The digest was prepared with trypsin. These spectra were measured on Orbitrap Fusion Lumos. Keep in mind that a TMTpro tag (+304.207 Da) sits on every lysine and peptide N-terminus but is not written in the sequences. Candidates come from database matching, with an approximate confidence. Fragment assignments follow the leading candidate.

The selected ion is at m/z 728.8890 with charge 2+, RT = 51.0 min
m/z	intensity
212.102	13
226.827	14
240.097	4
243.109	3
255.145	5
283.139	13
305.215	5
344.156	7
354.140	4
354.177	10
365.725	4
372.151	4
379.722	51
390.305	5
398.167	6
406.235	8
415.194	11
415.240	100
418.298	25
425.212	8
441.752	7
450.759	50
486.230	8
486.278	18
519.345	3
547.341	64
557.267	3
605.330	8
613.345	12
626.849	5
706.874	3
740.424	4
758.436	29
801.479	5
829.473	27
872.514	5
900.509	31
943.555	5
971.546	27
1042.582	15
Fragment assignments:
- 344.156: y4
- 415.194: y5
- 486.230: y6
- 557.267: y7
- 418.298: b1
- 547.341: b2
- 758.436: b4
- 829.473: b5
- 900.509: b6
- 971.546: b7
- 1042.582: b8
- 243.109: y3-H2O
- 398.167: y5-NH3
- 740.424: b4-H2O
- 390.305: a1
- 519.345: a2
- 801.479: a5
- 872.514: a6
- 943.555: a7
- 212.102: internal PN
- 283.139: internal PNA
- 354.177: internal PNAA
- 425.212: internal PNAAA
- 305.215: cleaved tag
Assignment: IEPNAAAAAT(-h2o)GAN 0.80
Precursor neutral mass: 1455.763 Da